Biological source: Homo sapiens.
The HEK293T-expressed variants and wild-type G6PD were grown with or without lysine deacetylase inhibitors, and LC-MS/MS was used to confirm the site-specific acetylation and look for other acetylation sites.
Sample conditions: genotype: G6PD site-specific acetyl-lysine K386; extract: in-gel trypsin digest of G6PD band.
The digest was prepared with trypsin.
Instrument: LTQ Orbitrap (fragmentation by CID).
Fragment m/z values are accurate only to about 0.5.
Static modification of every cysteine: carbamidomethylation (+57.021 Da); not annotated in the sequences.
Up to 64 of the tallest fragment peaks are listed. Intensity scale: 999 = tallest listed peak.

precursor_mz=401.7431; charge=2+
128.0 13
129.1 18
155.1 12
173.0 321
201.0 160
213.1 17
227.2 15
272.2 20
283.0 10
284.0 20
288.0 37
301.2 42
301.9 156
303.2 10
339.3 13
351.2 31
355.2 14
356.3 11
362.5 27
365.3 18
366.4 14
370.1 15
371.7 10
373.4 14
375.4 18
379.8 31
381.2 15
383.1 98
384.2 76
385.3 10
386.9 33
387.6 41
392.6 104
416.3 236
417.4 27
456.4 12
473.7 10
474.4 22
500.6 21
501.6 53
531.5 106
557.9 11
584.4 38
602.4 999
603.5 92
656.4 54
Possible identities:
- TVADIRK (prob. 0.99)
Modified residues: none
Chemical formula: C34H63N11O11
Calculated mass: 801.4709 Da
Protein's organism: Homo sapiens
Annotation:
y5: 602.4
a2: 173.0
y3: 416.3
b2: 201.0
y5(2+): 301.9
y4: 531.5
p-H2O(2+): 392.6
y5 M+1: 603.5
b6: 656.4
y5-H2O: 584.4
y6(2+): 351.2
y3 M+1: 417.4